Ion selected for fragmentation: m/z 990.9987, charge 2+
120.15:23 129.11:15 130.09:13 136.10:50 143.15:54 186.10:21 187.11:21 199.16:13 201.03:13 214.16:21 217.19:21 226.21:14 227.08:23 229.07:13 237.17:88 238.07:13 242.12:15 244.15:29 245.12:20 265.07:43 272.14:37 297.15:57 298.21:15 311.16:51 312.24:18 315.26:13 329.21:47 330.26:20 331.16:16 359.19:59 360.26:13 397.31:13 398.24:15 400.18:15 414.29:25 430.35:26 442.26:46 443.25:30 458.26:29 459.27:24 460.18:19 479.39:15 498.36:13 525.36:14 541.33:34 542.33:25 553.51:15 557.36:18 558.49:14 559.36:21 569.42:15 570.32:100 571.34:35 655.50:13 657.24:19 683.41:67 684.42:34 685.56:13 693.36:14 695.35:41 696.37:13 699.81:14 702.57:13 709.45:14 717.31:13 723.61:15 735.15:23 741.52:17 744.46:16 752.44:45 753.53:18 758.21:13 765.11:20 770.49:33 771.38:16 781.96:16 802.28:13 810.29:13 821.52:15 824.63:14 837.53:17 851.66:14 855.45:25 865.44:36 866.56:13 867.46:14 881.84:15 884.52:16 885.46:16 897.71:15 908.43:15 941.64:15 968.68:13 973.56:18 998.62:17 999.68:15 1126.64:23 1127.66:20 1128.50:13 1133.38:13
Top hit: (cam)-ITGLQLSLDQPFNVTYD
Chance of being right: 75%
Other candidates: none
Precursor neutral mass: 1979.983 Da
Peak assignments:
y2 +YD 297.15
y3 +T 398.24
y6 +FNV 758.21
y7 +P 855.45
b2 +(cam)-IT 272.14
b3 +G 329.21
b4 +L 442.26
b5 +Q 570.32
b6 +L 683.41
b7 +S 770.49
b9 +LD 998.62
b10 +Q 1126.64
b3-18 311.16
b7-18 752.44
a1 143.15
a2 244.15
a4 414.29
a6 655.50
Imm-F 120.15
Imm-Y 136.10
b5 13C 571.34
b6 13C 684.42
b7 13C 771.38
b10 13C 1127.66

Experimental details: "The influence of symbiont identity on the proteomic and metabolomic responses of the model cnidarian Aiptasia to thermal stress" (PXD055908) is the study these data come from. The biological material was derived from Exaiptasia diaphana. Conditions of this sample: material: host tissue fraction (symbionts removed). Digestion: trypsin. The measurements used Orbitrap Fusion Lumos as the mass spectrometer and HCD for fragmentation. Fragment tolerance: 0.5 m/z.